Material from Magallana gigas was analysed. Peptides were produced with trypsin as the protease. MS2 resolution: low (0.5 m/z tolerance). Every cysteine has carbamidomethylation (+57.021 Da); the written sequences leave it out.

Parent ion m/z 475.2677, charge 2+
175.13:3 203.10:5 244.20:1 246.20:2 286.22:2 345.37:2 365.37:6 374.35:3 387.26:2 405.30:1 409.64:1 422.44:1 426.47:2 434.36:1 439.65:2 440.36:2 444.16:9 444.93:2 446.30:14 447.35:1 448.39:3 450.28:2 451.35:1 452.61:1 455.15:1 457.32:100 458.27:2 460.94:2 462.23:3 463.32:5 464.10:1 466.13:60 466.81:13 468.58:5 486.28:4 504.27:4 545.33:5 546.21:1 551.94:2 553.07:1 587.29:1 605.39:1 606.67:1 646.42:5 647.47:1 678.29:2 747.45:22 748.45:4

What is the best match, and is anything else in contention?
TTTTVTVAR (prob. 99%)

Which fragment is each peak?
- b2, 203.10
- y3, 345.37
- y7 2+, 374.35
- b4-H2O, 387.26
- y4, 446.30
- y4 isotope, 447.35
- precursor-H2O 2+, 466.13
- b5-H2O, 486.28
- b5, 504.27
- y5, 545.33
- y5 isotope, 546.21
- y6, 646.42
- y6 isotope, 647.47
- y7, 747.45
- y7 isotope, 748.45

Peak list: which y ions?
y3, y4, y5, y6 and y7.